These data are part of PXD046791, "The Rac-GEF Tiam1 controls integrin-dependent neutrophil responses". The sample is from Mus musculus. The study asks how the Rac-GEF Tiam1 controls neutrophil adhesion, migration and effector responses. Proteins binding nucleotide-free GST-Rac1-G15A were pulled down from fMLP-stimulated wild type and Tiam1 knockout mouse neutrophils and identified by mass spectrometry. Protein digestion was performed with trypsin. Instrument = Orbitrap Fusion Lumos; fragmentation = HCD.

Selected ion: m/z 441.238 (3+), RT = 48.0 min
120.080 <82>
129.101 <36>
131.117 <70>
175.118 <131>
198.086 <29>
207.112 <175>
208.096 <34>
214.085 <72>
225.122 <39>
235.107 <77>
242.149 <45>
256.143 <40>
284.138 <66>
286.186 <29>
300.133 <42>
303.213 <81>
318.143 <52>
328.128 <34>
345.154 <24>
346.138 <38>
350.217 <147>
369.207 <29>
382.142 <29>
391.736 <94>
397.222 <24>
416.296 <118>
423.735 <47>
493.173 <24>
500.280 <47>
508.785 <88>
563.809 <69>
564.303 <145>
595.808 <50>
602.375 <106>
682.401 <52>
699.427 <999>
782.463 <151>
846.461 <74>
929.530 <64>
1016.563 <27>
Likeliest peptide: IQSFM(ox)PWIKR 0.99
Modified residues: oxidation on M5
Share of listed intensity explained: 77%
Bonds covered: 7 of 9
Protein: Cathepsin G (Ctsg, P28293)
Residues: 231-240
Organism: Mus musculus
Ions assigned: 120.080 = F immonium, 175.118 = y1, 207.112 = int(SF-CO), 225.122 = b2-NH3, 235.107 = int(SF), 242.149 = b2, 256.143 = int(PW-CO), 284.138 = int(PW), 286.186 = y2-NH3, 303.213 = y2, 350.217 = y5 2+, 382.142 = int(SFM(ox)), 391.736 = y6-CH4SO 2+, 397.222 = int(PWI), 416.296 = y3, 423.735 = y6 2+, 595.808 = y9-H2O 2+, 602.375 = y4, 682.401 = y5-NH3, 699.427 = y5, 782.463 = y6-CH4SO, 846.461 = y6, 929.530 = y7-CH4SO, 1016.563 = y8-CH4SO